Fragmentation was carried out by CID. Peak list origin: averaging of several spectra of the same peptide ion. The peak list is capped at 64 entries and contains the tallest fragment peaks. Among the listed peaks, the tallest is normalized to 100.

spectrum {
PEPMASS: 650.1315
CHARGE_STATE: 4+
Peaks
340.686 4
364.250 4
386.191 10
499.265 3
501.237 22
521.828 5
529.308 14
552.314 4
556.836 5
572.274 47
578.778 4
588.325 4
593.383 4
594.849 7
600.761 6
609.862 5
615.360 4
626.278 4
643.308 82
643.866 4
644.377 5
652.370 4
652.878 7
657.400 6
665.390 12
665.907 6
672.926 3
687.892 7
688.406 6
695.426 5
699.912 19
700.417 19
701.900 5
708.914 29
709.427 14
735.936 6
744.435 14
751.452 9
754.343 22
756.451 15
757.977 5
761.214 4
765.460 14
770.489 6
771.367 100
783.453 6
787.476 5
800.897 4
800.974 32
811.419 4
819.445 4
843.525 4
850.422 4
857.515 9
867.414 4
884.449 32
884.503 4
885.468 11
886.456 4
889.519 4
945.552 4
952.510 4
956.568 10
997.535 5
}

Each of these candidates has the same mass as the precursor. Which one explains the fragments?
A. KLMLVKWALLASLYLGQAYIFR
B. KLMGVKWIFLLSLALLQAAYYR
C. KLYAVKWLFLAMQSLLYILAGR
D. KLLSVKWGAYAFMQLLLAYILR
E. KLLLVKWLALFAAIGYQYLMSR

Which one? B, KLMGVKWIFLLSLALLQAAYYR. Matched ions (b and y): 0 for A, 17 for B, 1 for C, 1 for D and 0 for E.

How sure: confident
Peak assignments: y3 = 501.237, y4 = 572.274, y5 = 643.308, y6 = 771.367, y6^2 = 386.191, y7 = 884.449, y8 = 997.535, y8^2 = 499.265, b5 = 529.308, b6 = 657.400, b8 = 956.568, b9^2 = 552.314, b11^2 = 665.390, b12^2 = 708.914, b13^2 = 765.460, b14^2 = 800.974, b15^2 = 857.515, y5-NH3 = 626.278, y6-NH3 = 754.343, y7-NH3 = 867.414, b12-H2O^2 = 699.912, b13-H2O^2 = 756.451, b12-H2O^2+i = 700.417, b12^2+i = 709.427